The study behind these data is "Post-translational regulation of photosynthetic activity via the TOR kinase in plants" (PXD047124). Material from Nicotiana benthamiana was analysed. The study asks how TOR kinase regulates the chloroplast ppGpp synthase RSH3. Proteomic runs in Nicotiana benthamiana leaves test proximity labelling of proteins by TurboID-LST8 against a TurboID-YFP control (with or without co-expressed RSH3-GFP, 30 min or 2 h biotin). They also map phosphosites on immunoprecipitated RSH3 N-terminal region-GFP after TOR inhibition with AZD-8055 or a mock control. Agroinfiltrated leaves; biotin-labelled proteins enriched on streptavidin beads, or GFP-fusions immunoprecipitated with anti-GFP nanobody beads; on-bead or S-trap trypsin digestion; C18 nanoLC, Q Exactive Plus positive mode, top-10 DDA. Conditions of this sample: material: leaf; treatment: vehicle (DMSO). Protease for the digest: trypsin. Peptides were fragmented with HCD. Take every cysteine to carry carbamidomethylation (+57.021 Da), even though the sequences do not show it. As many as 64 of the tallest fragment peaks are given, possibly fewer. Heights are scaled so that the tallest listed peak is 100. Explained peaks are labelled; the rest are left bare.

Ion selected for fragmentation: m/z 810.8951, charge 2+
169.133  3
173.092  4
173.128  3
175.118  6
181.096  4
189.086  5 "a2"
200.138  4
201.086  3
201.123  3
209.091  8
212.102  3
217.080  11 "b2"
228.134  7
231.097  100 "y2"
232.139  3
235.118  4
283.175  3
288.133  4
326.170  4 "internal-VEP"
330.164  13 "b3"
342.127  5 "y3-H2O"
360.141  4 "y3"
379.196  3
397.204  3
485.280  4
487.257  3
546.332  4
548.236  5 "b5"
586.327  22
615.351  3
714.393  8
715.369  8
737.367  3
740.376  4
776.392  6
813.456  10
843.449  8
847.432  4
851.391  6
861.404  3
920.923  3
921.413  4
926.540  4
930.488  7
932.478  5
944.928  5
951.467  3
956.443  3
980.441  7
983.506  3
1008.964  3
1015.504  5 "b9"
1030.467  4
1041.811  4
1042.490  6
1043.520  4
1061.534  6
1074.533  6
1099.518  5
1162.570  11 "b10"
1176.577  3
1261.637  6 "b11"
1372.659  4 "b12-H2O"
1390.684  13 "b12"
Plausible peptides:
1) SEIMSKPELFVEPD, confident
Modifications: none
Molecular formula: C72H113N15O25S
Monoisotopic mass: 1619.7753 Da
Intensity explained: 43%
Bond coverage: 7 of 13
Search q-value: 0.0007
Observed mass: 1619.776 Da
Cleavage: one end was not made by the enzyme
Order not shown by the fragments: S1-E2, M4-S5, K6-L9, P13-D14